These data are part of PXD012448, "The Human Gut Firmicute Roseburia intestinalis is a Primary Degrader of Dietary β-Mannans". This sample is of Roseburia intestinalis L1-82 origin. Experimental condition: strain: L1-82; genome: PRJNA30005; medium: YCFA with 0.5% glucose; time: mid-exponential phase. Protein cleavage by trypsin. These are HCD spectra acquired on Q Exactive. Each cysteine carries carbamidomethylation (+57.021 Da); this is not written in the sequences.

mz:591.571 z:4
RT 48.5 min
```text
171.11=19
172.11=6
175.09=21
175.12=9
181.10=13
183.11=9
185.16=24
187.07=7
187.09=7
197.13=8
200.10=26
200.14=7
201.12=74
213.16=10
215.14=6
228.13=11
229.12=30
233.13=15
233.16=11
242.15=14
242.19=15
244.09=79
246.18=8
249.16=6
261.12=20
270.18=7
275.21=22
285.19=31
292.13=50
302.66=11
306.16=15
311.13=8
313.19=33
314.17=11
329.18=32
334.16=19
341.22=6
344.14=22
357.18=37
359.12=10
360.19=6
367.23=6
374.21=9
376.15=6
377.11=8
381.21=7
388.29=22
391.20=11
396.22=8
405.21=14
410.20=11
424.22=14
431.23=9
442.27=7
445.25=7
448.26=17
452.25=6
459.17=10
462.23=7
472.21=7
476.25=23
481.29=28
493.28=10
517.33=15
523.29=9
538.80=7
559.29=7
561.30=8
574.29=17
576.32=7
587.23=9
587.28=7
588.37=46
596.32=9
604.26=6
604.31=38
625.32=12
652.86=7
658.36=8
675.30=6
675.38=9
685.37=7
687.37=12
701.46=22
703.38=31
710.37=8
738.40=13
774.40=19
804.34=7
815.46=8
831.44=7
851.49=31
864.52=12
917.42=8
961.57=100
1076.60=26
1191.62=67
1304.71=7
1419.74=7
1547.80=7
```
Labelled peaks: 172.11 -> a3; 200.10 -> b3; 242.15 -> int(AGL); 244.09 -> int(GAD); 270.18 -> int(VIG); 275.21 -> y2; 285.19 -> a4; 313.19 -> b4; 314.17 -> int(IAE); 341.22 -> int(QVI); 344.14 -> int(DID); 357.18 -> int(IGAD); 374.21 -> int(PYI); 376.15 -> int(DPY); 388.29 -> y3; 391.20 -> int(YQV); 405.21 -> int(LYQ); 442.27 -> int(AELK); 445.25 -> int(PYIA); 448.26 -> a5; 459.17 -> int(DIDD); 476.25 -> b5; 481.29 -> y8^2; 517.33 -> y4; 538.80 -> y9^2; 574.29 -> int(PYIAE); 576.32 -> a6; 587.28 -> b6-NH3; 588.37 -> y5; 596.32 -> y10^2; 604.31 -> b6; 652.86 -> y11^2; 675.38 -> a7; 685.37 -> b7-H2O; 687.37 -> int(PYIAEL); 701.46 -> y6; 703.38 -> b7; 710.37 -> y12^2; 774.40 -> y14^2; 864.52 -> y7; 961.57 -> y8; 1076.60 -> y9; 1191.62 -> y10; 1304.71 -> y11; 1419.74 -> y12; 1547.80 -> y14
Candidate peptides: {"AAGLYQVIGADIDDPYIAELKK": "99%"}
Chemical formula: C108H171N25O34
Share of listed intensity explained: 57%
Taxon: Roseburia intestinalis
Neutral mass: 2362.255 Da